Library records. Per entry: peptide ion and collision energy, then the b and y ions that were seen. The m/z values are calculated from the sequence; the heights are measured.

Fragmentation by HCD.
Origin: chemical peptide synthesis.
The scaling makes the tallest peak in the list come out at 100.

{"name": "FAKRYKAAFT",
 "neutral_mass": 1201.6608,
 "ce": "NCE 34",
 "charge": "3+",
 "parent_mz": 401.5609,
 "peakList": [[120.066,100,"y(1)"],[219.113,13,"b(2)"],[267.134,8,"y(2)"],[347.208,3,"b(3)"],[397.737,14,"b(6)^2+"],[428.737,1,"y(7)^2+"],[433.256,26,"b(7)^2+"],[468.774,44,"b(8)^2+"],[492.785,10,"y(8)^2+"],[503.309,5,"b(4)"],[528.303,39,"y(9)^2+"],[542.309,7,"b(9)^2+"],[666.372,4,"b(5)"],[794.467,11,"b(6)"],[865.504,16,"b(7)"],[936.541,13,"b(8)"]]}

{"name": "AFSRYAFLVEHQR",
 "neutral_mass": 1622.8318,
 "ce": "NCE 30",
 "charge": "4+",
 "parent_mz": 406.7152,
 "peakList": [[175.119,16,"y(1)"],[219.113,8,"b(2)"],[220.622,20,"y(3)^2+"],[285.143,6,"y(4)^2+"],[303.178,19,"y(2)"],[313.158,3,"b(5)^2+"],[334.677,21,"y(5)^2+"],[391.219,12,"y(6)^2+"],[440.236,62,"y(3)"],[462.246,2,"b(4)"],[464.754,4,"y(7)^2+"],[469.249,26,"y(11)^3+"],[518.272,12,"y(12)^3+"],[569.279,100,"y(4)"],[625.309,63,"b(5)"],[668.347,70,"y(5)"],[696.346,3,"b(6)"],[703.370,4,"y(11)^2+"],[781.432,15,"y(6)"],[843.415,2,"b(7)"],[928.500,3,"y(7)"]]}

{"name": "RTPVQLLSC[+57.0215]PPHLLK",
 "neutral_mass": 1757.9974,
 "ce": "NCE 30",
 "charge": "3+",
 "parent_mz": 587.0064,
 "peakList": [[147.113,21,"y(1)"],[187.144,3,"y(3)^2+"],[227.642,4,"b(4)^2+"],[260.197,9,"y(2)"],[291.672,40,"b(5)^2+"],[348.214,25,"b(6)^2+"],[352.726,16,"y(6)^2+"],[373.281,5,"y(3)"],[404.756,8,"b(7)^2+"],[432.742,8,"y(7)^2+"],[448.272,13,"b(8)^2+"],[454.277,35,"b(4)"],[476.258,3,"y(8)^2+"],[510.340,3,"y(4)"],[532.800,3,"y(9)^2+"],[582.336,91,"b(5)"],[607.393,16,"y(5)"],[693.869,10,"b(12)^2+"],[695.420,93,"b(6)"],[704.445,100,"y(6)"],[750.411,12,"b(13)^2+"],[806.953,2,"b(14)^2+"],[808.504,21,"b(7)"],[864.476,26,"y(7)"],[895.536,12,"b(8)"],[951.508,82,"y(8)"],[1055.567,7,"b(9)"],[1064.592,20,"y(9)"],[1177.676,9,"y(10)"]]}

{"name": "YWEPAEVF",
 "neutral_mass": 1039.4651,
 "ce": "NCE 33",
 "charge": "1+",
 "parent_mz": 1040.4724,
 "peakList": [[166.086,32,"y(1)"],[265.155,19,"y(2)"],[350.150,100,"b(2)"],[394.197,9,"y(3)"],[479.193,36,"b(3)"],[562.287,81,"y(5)"],[647.282,18,"b(5)"],[776.325,24,"b(6)"],[875.393,13,"b(7)"]]}

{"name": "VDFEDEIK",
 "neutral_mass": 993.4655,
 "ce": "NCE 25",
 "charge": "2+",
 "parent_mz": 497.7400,
 "peakList": [[147.113,5,"y(1)"],[215.103,47,"b(2)"],[260.197,6,"y(2)"],[362.171,3,"b(3)"],[389.239,2,"y(3)"],[390.692,13,"y(6)^2+"],[504.266,11,"y(4)"],[633.309,19,"y(5)"],[780.377,100,"y(6)"],[895.404,71,"y(7)"]]}